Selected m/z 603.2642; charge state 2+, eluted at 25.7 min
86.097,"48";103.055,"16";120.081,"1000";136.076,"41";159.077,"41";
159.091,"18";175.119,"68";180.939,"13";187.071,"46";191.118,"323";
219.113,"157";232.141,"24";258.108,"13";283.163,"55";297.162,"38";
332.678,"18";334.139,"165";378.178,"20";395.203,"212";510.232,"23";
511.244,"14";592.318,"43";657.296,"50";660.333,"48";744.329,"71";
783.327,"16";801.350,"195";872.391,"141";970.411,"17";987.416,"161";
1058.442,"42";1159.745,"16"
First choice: FADAGSFDYGR [secure]
PTMs: none
Elemental formula: C54H72N14O18
Calculated monoisotopic mass: 1204.5149 Da
Precursor error: -0.9 ppm
Bonds covered: 10 of 10
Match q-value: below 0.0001
Precursor neutral mass: 1204.514 Da
Residues the ladder does not order: none
Fragment assignments: 120.081: imm. F, 136.076: imm. Y, 159.077: internal-AD-CO, 175.119: y1+, 187.071: internal-AD, 191.118: a2+, 219.113: b2+, 232.141: y2+, 258.108: internal-ADA, 334.139: b3+, 378.178: y3-NH3+, 395.203: y3+, 510.232: y4+, 657.296: y5+, 744.329: y6+, 801.350: y7+, 872.391: y8+, 987.416: y9+, 1058.442: y10+

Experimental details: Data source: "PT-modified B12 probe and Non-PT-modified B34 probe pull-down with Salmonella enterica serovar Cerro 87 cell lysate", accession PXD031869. Species: Salmonella enterica subsp. enterica serovar Cerro. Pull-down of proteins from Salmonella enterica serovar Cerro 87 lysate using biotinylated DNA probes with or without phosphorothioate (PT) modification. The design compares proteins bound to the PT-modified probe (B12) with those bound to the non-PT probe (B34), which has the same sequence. Conditions of this sample: strain: Cerro 87; material: cell lysate pull-down; medium: LB; treatment: PT-modified DNA probe B12 pull-down. Cleaved with trypsin. Instrument used: Q Exactive.